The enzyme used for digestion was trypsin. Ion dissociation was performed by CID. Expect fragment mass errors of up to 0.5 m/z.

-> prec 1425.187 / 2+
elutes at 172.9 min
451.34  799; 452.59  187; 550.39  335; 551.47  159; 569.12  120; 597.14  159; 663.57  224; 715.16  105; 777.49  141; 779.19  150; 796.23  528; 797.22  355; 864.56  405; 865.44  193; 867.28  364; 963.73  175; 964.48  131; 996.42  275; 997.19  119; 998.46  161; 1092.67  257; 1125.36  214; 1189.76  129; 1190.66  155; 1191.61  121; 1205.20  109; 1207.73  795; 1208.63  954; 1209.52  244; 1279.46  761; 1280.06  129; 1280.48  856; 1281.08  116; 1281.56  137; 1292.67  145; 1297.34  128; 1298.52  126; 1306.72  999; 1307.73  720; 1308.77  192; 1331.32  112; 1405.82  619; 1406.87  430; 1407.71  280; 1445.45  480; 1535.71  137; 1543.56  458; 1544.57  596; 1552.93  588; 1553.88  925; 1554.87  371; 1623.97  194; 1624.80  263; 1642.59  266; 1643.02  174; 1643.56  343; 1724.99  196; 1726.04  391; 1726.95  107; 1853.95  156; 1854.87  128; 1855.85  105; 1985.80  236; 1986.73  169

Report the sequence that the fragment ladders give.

Given a precursor m/z of 1425.187 and a charge of 2+, the neutral mass equals 2848.359 Da.

The y ladder begins at 19.018 (water plus a proton) and is read from the C-terminus:
y1 451.34: +432.32 = K(+304.21)
y2 550.39: +99.05 = V
y3 663.57: +113.18 = L/I
y4 777.49: +113.92 = N
y5 864.56: +87.07 = S
y6 963.73: +99.17 = V
y7 1092.67: +128.94 = E
y8 1207.73: +115.06 = D
y9 1306.72: +98.99 = V
y10 1405.82: +99.10 = V
y11 1552.93: +147.11 = F
y12 1623.97: +71.04 = A
y13 1724.99: +101.02 = T
y14 1853.95: +128.96 = E
MH+ - last y ion: 995.42 = an unassigned stretch

The b series goes from the N-terminus, and its starting value is a proton (1.007):
b(n) 597.14: +596.13 = an unassigned stretch
b(n) 796.23: +199.09 = possibly A + Q (order not shown)
b(n) 867.28: +71.05 = A
b(n) 996.42: +129.14 = E
b(n) 1125.36: +128.94 = E
b(n) 1297.34: +171.98 = possibly A + T, or D + G (order not shown)
b(n) 1543.56: +246.22 = possibly D + M, or F + V, or M(+15.99) + V (order not shown)
b(n) 1642.59: +99.03 = V
b(n) 1985.80: +343.21 = an unassigned stretch

Reading, N- to C-terminus: [gap 596.13][gap 199.09]AEETAFVVDEVSNLVK(+304.21) (unresolved stretches are given as masses). Mass does not tell L from I, so L stands for either.

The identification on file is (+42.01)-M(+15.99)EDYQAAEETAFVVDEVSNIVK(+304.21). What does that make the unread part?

- (+42.01)-M(+15.99)EDY: calculated 596.179, observed 596.13
- QA: calculated 199.096, observed 199.09
Its calculated mass is 2848.365 Da, and the precursor gives 2848.359.

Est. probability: 99%
Interpreted peaks: 1306.72 = y_9 | 1208.63 = y_19^2 | 1280.48 = b_11-NH3 | 451.34 = y_1 | 1207.73 = y_8 | 1279.46 = b_11-H2O | 1307.73 = y_9 isotope | 1405.82 = y_10 | 1552.93 = y_11 | 796.23 = b_6 | 1543.56 = b_13 | 1406.87 = y_10 isotope | 864.56 = y_5 | 867.28 = b_7 | 550.39 = y_2 | 996.42 = b_8 | 1642.59 = b_14 | 1092.67 = y_7 | 1985.80 = b_17 | 663.57 = y_3 | 1125.36 = b_9 | 1724.99 = y_13 | 1623.97 = y_12 | 865.44 = y_5 isotope | 963.73 = y_6 | 1986.73 = b_17 isotope | 597.14 = b_4 | 551.47 = y_2 isotope | 1853.95 = y_14 | 1190.66 = y_8-NH3 | 779.19 = b_6-NH3 | 777.49 = y_4 | 1189.76 = y_8-H2O | 1854.87 = y_14 isotope | 1297.34 = b_11 | 1298.52 = b_11 isotope | 1191.61 = y_8-NH3 isotope | 569.12 = a_4